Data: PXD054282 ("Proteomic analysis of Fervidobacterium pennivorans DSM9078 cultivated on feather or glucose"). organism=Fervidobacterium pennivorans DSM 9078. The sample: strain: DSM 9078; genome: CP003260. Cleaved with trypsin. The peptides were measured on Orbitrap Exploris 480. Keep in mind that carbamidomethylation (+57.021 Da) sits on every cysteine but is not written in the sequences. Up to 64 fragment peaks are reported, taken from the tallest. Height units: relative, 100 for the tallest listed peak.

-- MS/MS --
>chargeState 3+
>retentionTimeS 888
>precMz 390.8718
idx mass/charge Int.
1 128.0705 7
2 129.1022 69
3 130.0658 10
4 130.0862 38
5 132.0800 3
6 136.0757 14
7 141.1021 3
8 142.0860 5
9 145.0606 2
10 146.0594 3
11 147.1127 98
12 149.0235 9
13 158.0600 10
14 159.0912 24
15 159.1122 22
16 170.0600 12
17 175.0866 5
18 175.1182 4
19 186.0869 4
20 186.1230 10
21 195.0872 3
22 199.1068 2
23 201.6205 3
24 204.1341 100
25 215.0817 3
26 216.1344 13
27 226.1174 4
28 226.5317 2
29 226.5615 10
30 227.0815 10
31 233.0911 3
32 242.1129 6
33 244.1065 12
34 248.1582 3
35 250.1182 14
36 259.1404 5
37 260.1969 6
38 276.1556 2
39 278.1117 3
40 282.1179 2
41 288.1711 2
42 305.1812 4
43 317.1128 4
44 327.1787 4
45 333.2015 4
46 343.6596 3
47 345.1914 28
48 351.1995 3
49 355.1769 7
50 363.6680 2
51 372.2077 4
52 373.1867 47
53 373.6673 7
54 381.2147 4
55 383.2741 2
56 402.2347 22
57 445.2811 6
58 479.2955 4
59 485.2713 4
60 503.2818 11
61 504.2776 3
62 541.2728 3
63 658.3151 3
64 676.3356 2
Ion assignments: 129.1022: y1-18 | 130.0862: y1-17 | 145.0606: b2 | 147.1127: y1 | 159.0912: immonium W | 260.1969: y2 | 282.1179: b3 | 363.6680: b6^2 | 445.2811: y4
Proposed sequence: SGHNKW(ox)ANIK - 0.30 / anything else - 0.70
Precursor neutral mass: 1169.594 Da